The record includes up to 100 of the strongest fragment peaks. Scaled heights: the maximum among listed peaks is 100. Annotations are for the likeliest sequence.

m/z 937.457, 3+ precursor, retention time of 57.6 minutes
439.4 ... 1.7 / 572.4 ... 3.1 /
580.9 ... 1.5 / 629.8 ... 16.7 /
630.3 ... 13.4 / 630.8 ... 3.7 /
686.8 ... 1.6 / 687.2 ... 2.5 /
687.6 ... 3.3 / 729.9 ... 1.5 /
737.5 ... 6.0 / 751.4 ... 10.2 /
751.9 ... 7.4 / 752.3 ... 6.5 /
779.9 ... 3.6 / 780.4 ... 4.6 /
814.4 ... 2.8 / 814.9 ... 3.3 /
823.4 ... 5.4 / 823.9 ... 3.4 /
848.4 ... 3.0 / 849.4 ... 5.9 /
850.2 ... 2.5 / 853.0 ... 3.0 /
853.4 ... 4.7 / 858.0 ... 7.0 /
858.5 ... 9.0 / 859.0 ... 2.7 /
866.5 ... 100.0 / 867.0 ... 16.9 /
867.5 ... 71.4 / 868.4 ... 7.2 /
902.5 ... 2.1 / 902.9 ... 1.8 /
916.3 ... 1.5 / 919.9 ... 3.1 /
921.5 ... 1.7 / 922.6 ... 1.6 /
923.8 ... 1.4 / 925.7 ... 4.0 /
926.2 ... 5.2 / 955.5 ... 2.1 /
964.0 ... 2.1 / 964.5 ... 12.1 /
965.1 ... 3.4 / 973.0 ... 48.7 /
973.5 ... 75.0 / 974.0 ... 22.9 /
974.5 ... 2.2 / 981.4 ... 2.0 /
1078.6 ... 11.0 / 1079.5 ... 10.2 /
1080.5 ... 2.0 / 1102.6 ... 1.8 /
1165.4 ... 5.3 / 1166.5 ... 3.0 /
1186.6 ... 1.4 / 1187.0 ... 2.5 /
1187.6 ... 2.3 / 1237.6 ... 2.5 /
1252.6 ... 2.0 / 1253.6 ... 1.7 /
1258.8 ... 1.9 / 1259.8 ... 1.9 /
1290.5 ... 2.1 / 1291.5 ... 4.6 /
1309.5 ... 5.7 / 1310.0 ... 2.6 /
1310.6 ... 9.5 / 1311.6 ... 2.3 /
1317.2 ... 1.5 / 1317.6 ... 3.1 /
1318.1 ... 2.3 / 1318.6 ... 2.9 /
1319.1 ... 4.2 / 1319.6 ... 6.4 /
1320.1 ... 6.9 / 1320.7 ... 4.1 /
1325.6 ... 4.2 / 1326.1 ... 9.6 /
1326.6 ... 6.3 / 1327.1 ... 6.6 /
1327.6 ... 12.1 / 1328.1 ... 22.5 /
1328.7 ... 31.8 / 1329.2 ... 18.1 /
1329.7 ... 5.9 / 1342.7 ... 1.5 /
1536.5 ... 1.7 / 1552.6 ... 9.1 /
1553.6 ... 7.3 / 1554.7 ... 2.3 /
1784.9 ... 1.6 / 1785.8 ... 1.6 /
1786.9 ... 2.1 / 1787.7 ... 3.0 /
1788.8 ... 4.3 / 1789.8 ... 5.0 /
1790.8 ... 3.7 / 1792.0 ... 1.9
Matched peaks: 866.5 y7, 981.4 y8 +D, 1078.6 y9 +P, 1165.4 y10 +S, 1252.6 y11 +S, 1309.5 y12 +G, 1552.6 y14 +NE, 737.5 b1 +[+304.2071]-K[+304.2071], 1258.8 b5, 629.8 b5^2, 823.4 b9^2, 867.0 b10^2 +S, 973.5 b12^2 +PD, 848.4 y7-H2O, 849.4 y7-NH3, 751.4 b7^2 or y6-H2O, 850.2 y7-NH3 13C, 1166.5 y10 13C, 1253.6 y11 13C, 1259.8 b5 13C, 1553.6 y14 13C
Leading candidate: [+304.2071]-K[+304.2071]WGYDNEGSSPDPSNETYR
Confidence: 99%
Could also be: n/a
Modifications: a TMTpro tag on the N-terminus and a TMTpro tag on K1
Molecular formula: C110[13C]14H182N28[15N]4O42
Calculated monoisotopic mass: 2809.3440 Da
Cleavages seen: 8 of 18
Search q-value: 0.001

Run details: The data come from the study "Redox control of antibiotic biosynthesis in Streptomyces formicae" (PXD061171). Material from Streptomyces formicae was analysed. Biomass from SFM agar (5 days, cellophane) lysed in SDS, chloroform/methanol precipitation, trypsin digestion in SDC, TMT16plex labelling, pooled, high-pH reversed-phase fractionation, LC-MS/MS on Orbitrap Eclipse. For digestion, trypsin was used. Spectra were acquired by CID fragmentation; the instrument was Orbitrap Eclipse. Fragment tolerance: 0.5 m/z.